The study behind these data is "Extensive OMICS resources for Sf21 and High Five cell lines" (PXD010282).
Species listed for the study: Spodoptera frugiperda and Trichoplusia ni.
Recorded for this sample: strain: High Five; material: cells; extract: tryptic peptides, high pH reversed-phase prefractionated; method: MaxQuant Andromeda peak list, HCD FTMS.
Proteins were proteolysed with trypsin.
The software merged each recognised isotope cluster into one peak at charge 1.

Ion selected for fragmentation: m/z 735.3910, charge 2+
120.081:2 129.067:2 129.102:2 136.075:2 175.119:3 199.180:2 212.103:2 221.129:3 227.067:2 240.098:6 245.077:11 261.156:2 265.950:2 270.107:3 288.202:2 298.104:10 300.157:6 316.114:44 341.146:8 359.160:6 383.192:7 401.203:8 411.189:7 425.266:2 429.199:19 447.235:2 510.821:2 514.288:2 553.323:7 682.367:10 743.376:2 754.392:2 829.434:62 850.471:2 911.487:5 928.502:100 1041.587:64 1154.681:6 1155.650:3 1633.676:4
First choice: EDALIVFEQHIR
Confidence: secure, 99%
Could also be: none
Formula: C66H104N18O20 | Calculated mass: 1468.7674 Da | Explained intensity: 84% | Measured neutral mass: 1468.767 Da | Residues the ladder does not order: E1-D2
Annotated peaks: 120.081 is imm. F, 175.119 is y1, 227.067 is b2-H2O, 245.077 is b2, 288.202 is y2, 298.104 is b3-H2O, 300.157 is internal DAL, 316.114 is b3, 401.203 is a4, 411.189 is b4-H2O, 425.266 is y3, 429.199 is b4, 553.323 is y4, 682.367 is y5, 829.434 is y6, 928.502 is y7, 1041.587 is y8, 1154.681 is y9